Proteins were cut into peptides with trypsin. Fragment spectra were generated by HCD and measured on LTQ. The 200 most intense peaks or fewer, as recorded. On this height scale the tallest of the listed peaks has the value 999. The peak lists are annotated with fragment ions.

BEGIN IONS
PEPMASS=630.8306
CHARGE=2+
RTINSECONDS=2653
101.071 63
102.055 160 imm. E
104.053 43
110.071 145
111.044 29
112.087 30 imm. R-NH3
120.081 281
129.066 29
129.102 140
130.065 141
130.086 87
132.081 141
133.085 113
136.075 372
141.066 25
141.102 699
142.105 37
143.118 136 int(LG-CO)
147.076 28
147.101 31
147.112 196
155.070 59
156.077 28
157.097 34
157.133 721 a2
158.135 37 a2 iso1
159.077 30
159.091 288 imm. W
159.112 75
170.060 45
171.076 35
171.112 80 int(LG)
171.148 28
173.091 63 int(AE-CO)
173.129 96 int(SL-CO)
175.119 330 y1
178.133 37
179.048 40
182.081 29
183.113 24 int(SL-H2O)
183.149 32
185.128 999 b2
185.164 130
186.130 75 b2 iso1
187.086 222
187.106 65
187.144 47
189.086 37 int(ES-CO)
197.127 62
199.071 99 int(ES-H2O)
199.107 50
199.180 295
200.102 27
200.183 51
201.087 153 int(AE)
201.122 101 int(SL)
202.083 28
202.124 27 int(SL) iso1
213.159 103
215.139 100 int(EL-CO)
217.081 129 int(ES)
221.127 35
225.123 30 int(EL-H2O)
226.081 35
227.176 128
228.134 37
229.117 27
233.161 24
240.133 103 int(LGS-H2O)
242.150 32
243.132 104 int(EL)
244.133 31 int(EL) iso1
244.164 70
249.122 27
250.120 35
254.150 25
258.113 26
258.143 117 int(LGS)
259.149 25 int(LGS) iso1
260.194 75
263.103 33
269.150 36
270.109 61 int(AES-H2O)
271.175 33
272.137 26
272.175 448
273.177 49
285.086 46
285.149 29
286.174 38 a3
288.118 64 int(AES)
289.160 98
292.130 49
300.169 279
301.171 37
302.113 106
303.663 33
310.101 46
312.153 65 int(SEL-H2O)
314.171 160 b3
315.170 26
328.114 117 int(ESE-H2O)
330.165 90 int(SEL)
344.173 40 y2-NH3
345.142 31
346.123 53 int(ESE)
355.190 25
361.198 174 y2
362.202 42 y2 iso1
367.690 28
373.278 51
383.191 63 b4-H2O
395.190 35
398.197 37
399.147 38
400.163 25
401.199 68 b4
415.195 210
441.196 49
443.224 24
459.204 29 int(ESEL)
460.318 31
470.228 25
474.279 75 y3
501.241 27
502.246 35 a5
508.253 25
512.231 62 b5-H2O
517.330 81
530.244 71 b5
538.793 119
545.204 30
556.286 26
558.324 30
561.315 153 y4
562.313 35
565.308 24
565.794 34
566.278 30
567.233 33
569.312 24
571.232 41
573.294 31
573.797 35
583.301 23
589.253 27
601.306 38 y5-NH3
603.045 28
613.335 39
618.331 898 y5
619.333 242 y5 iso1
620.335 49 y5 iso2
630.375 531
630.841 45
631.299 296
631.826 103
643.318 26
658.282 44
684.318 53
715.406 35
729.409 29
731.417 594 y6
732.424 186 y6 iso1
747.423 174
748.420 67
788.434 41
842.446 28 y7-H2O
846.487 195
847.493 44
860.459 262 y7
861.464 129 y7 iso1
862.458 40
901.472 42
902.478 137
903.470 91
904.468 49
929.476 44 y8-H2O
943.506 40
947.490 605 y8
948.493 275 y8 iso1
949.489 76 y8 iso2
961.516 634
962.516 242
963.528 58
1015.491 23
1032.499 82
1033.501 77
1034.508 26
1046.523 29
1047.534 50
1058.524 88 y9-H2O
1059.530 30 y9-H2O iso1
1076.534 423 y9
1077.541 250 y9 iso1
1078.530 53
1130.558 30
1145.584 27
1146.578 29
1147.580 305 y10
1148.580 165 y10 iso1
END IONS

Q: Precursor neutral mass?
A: It comes to 1259.647 Da, via (m/z − 1.00728) × 2.

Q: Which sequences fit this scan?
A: LAESELGSLWR [firm]
Likely co-fragmented peptide: LWDVETGSLIK (2+), giving y1 at 147.112; y2 at 260.194; b2 at 300.169; y3 at 373.278; b3 at 415.195; y5 at 517.330; y7 at 747.423; y8 at 846.487; y9 at 961.516